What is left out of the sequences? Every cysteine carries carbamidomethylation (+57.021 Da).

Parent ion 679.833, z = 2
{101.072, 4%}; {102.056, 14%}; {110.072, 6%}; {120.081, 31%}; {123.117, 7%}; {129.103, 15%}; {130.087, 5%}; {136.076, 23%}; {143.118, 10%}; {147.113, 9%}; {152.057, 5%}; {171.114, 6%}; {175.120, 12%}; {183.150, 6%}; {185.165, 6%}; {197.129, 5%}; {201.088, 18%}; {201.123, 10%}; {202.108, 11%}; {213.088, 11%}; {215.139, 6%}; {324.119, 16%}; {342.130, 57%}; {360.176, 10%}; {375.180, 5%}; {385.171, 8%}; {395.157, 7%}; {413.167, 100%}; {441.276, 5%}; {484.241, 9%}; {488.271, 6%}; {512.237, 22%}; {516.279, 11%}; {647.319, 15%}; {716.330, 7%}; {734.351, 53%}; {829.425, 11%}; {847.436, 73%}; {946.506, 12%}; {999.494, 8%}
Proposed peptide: [Gln->pyro-Glu]-QTEAVLSM[Oxidation]RPID - 0.80 or [Gln->pyro-Glu]-QTEAVLSMRP[Oxidation]ID - 0.20
Too few site-determining ions to place the modification firmly.
Protein: Photosystem II CP43 reaction center protein (psbC, D1J6Z5)
Organism: Ectocarpus siliculosus
Neutral mass: 1357.651 Da
Labelled peaks (top candidate):
m/z 101.072: Q immonium
m/z 102.056: E immonium
m/z 143.118: internal AV-CO
m/z 171.114: internal AV
m/z 201.088: internal EA
m/z 201.123: internal LS
m/z 213.088: b2
m/z 324.119: b3-H2O
m/z 342.130: b3
m/z 385.171: a4
m/z 395.157: b4-H2O
m/z 413.167: b4
m/z 484.241: a5
m/z 512.237: b5
m/z 647.319: y5
m/z 734.351: y6
m/z 829.425: y7-H2O
m/z 847.436: y7
m/z 946.506: y8

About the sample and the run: The sample comes from Ectocarpus siliculosus. Experimental condition: strain: Ec32; material: histones from isolated nuclei; extract: acid-extracted histones, SDS-PAGE gel band, protease digest. Protease used: trypsin. Mass spectrometer: Q Exactive HF-X. Fragmentation method: HCD.